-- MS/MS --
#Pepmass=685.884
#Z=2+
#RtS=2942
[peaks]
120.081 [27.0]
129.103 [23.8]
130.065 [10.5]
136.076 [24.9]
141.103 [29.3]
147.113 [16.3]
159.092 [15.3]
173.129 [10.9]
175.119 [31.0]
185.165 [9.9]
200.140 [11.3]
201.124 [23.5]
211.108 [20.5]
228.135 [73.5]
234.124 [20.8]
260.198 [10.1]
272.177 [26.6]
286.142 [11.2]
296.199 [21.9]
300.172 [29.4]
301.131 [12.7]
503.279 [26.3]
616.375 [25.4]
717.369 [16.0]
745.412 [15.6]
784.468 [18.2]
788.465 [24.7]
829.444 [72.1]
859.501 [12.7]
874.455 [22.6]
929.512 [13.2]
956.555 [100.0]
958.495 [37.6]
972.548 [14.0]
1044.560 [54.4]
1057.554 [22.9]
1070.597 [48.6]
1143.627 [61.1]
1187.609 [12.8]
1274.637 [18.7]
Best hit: VQVGLEELQDLK
Confidence: 0.99
Molecular formula: C60H103N15O21
Intensity explained: 34%
Cleavages seen: 8 of 11
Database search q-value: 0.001
Assigned peaks: 129.103 (y1-H2O), 147.113 (y1), 200.140 (a2), 211.108 (b2-NH3), 228.135 (b2), 260.198 (y2), 503.279 (y4), 616.375 (y5), 745.412 (y6), 874.455 (y7), 1044.560 (y9), 1143.627 (y10)

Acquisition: Sample details: organism: Pseudodiploria strigosa; material: coral nubbin (tissue with skeleton). Proteolysis was carried out with trypsin. Instrument used: Orbitrap Fusion Lumos.